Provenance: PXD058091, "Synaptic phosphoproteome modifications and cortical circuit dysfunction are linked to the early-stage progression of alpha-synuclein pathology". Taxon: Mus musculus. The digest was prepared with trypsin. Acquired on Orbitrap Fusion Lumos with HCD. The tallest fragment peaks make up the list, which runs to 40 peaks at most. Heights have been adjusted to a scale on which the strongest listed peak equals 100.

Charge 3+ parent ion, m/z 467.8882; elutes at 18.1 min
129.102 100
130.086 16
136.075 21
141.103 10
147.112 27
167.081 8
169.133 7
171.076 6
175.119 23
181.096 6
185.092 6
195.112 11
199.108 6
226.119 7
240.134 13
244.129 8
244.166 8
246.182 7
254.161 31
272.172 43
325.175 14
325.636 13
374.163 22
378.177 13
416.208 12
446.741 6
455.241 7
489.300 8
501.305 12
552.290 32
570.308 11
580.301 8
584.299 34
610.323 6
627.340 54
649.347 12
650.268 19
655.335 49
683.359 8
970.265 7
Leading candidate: RMAGPAAPPGGS[+79.9663]PR [high, 99%]
Modified residues: phosphorylation on S12
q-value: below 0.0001
Protein's organism: Mus musculus
Neutral mass: 1400.643 Da
Fragment assignments: 175.119 [y1+], 272.172 [y2+], 650.268 [y6+], 325.636 [y6++], 374.163 [y7++], 416.208 [b4+], 584.299 [b6+], 655.335 [b7+], 254.161 [y2-H2O+], 455.241 [y5-H3PO4+], 552.290 [y6-H3PO4+], 649.347 [y7-H3PO4+], 325.175 [y7-H3PO4++], 627.340 [a7+], 226.119 [int. AGP], 240.134 [int. PAA]